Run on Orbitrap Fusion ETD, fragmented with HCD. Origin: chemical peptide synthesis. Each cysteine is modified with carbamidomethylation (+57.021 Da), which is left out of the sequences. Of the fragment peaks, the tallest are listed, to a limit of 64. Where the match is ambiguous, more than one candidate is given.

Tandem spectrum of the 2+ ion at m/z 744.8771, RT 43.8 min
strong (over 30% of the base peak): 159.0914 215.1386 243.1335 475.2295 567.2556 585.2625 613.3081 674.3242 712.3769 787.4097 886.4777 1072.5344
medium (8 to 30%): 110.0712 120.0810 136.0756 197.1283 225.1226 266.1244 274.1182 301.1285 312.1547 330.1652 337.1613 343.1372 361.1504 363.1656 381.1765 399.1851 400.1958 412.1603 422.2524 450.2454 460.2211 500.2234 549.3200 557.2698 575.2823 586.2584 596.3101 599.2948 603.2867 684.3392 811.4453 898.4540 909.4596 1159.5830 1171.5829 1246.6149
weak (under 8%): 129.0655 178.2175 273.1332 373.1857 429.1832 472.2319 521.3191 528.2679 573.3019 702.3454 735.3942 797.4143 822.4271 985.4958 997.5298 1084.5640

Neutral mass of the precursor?
A neutral mass of 1487.740 Da follows from (m/z − 1.00728) × 2.

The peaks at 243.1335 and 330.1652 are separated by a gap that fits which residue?
The distance between the peaks is 87.0317, which fits the residue mass of serine (S), 87.0320.

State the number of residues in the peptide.
13 amino acid residues.

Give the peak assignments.
475.2295 y4; 674.3242 y6 +AQ; 787.4097 y7 +L; 1159.5830 y10 +SWV; 1246.6149 y11 +S; 243.1335 b2 +EL; 330.1652 b3 +S; 702.3454 b6 +SWV; 586.2584 y5-NH3; 528.2679 y9-NH3++; 225.1226 b2-H2O; 312.1547 b3-H2O; 399.1851 b4-H2O; 585.2625 b5-H2O; 684.3392 b6-H2O; 797.4143 b7-H2O; 215.1386 a2; 266.1244 internal-QH; 273.1332 internal-HY-CO; 274.1182 internal-SW; 301.1285 internal-HY; 337.1613 internal-AQH; 343.1372 internal-SSW-H2O; 361.1504 internal-SSW; 373.1857 internal-SWV; 400.1958 internal-HYV; 429.1832 internal-QHY; 450.2454 internal-LAQH; 460.2211 internal-SSWV; 500.2234 internal-AQHY; 110.0712 imm H; 136.0756 imm Y; 159.0914 imm W

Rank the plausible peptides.
ELSSWVLAQHYVG, 99%

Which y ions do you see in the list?
y4, y6, y7, y10 and y11.

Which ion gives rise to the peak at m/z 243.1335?
Ion: b2. m/z: 243.1335. Corresponds to the first 2 residues (EL), charge 1+.